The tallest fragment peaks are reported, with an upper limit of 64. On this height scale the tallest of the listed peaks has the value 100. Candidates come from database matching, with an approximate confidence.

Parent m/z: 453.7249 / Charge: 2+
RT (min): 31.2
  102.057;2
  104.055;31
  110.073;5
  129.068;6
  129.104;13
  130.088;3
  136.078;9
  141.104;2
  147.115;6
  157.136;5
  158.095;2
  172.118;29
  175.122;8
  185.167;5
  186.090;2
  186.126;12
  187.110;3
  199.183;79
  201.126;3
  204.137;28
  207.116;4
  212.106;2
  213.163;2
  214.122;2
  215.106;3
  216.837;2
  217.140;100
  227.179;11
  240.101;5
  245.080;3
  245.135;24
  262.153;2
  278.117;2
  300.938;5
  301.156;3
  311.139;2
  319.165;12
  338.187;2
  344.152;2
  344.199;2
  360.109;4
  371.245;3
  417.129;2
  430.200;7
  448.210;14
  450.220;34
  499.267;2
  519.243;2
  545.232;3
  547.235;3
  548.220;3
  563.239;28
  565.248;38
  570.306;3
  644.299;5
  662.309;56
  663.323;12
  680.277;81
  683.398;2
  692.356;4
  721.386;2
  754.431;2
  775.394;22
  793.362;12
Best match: MLVDEDGK (90%)
Mods: none; Formula: C37H63N9O15S; Mass error: +20.7 ppm; Backbone bonds with an ion: 7 of 7; From protein: Leucine--tRNA ligase (leuS, A0AAW8RHJ0); Residues: 633-640; Organism: Carnobacterium divergens; Order not fixed by the main ion series: none
Ion assignments:
  217.140 a2
  662.309 y6
  104.055 imm(M)
  563.239 y5
  204.137 y2
  245.135 b2
  775.394 y7
  448.210 y4
  129.104 y1-H2O
  319.165 y3
  186.126 y2-H2O
  430.200 y4-H2O
  147.115 y1
  185.167 internal LV-CO
  644.299 y6-H2O
  360.109 internal DED
  130.088 y1-NH3
  187.110 y2-NH3
  245.080 internal DE
  301.156 y3-H2O
  215.106 internal VD
  545.232 y5-H2O
  213.163 internal LV
  417.129 internal DEDG
  344.152 internal VDE
  102.057 imm(E)

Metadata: The sample: material: bacterial cells; medium: meat simulation medium; time: exponential growth phase. Digestion was done with trypsin. Tandem mass spectra were obtained on Q Exactive HF-X by means of HCD fragmentation.